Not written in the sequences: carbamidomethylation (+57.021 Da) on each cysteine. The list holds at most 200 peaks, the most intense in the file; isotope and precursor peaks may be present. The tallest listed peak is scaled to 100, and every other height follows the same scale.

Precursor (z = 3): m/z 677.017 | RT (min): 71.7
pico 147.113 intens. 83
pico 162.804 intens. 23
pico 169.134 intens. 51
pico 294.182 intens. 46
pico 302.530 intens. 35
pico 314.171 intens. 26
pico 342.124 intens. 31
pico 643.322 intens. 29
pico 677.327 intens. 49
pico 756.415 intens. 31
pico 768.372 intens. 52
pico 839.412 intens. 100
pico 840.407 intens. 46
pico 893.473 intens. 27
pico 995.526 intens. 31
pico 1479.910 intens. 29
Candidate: M[+15.9949]GHIELAAPVTHIWYFK (99%)
Molecular formula: C97H141N23O23S | Theoretical neutral mass: 2028.0291 Da | Share of listed intensity explained: 62% | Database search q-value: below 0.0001
Ions assigned: 147.11 is y1; 294.18 is y2; 643.32 is y4; 756.42 is y5; 893.47 is y6; 342.12 is b3; 768.37 is b7; 839.41 is b8; 314.17 is int. ELA

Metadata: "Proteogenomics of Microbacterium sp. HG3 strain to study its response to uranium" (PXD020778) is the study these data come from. The sample was obtained from Microbacterium sp. Experimental condition: strain: HG3. The digesting enzyme was trypsin. Data acquired on Q Exactive HF.